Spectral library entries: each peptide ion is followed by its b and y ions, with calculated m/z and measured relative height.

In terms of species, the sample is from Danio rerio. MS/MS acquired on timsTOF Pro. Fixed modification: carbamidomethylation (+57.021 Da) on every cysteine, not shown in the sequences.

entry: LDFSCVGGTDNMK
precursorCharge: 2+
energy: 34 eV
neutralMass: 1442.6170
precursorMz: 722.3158
Mz: [722.314,722.318,608.271,376.187,229.118,507.223,1330.540,665.292,623.249,779.339,981.413,1068.445,392.196,821.382,463.219,836.361,1052.435,1215.513,278.153]
intensity: [100,34,24,20,19,18,17,14,13,13,13,12,11,9,9,8,7,4,4]
ion: ["y7","b6","y5","b3","b2","y4","y12","y6","b5","b7","y9","y10","y3","y8","b4","b8","b10","y11","y2"]

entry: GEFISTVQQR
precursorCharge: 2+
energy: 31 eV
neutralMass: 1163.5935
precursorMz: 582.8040
Mz: [718.384,334.140,530.305,534.256,431.236,631.352,831.468,447.224,1107.579,978.537]
intensity: [100,84,82,73,64,52,46,31,19,15]
ion: ["y6","b3","y4","b5","y3","y5","y7","b4","y9","y8"]

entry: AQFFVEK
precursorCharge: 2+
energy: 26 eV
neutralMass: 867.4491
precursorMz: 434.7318
Mz: [375.224,669.361,522.292,276.155,347.171,494.240,593.308,200.103,797.419,722.351]
intensity: [100,74,51,24,19,19,15,11,8,5]
ion: ["y3","y5","y4","y2","b3","b4","b5","b2","y6","b6"]

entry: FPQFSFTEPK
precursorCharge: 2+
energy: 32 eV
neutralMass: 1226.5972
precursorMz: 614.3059
Mz: [708.356,855.404,373.187,244.166,373.208,607.287,855.425,474.256,520.255,984.446,1081.499,754.356,245.128,1080.536,621.324,983.483]
intensity: [100,83,68,67,65,52,52,50,50,41,38,35,33,21,11,8]
ion: ["y6","b7","b3","y2","y3","b5","y7","y4","b4","b8","b9","b6","b2","y9","y5","y8"]

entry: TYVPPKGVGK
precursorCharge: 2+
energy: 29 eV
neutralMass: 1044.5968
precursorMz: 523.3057
Mz: [682.425,585.372,781.493,265.118,360.224,488.319,303.203,364.187,944.556,842.477]
intensity: [100,21,12,10,7,4,4,2,1,1]
ion: ["y7","y6","y8","b2","y4","y5","y3","b3","y9","b8"]

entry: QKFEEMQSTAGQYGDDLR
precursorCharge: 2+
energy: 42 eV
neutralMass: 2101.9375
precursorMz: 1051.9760
Mz: [403.230,288.203,404.229,257.161,866.400,793.355,738.342,923.422,1095.506,533.272,575.278,1008.445,1310.597,1109.493,1182.539]
intensity: [100,97,79,74,58,44,42,42,39,33,32,17,17,14,14]
ion: ["y3","y2","b3","b2","y7","b6","y6","y8","y10","b4","y5","b8","y12","b9","y11"]

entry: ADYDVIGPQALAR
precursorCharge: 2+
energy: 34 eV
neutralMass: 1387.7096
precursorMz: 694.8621
Mz: [712.410,825.494,465.162,655.389,564.230,350.135,430.277,359.240,677.314,924.562,1030.484,246.156,1039.589,734.336,959.447,558.336,1214.605,1143.568,1202.653,831.388]
intensity: [100,65,33,24,22,4,4,3,2,2,2,1,1,1,1,1,1,1,1,1]
ion: ["y7","y8","b4","y6","b5","b3","y4","y3","b6","y9","b10","y2","y10","b7","b9","y5","b12","b11","y11","b8"]

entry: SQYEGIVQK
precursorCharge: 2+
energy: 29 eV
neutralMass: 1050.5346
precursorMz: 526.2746
Mz: [836.451,565.225,379.161,275.171,374.240,216.098,544.345,678.309,487.324,777.378,673.388]
intensity: [100,61,53,43,43,38,37,33,20,18,10]
ion: ["y7","b5","b3","y2","y3","b2","y5","b6","y4","b7","y6"]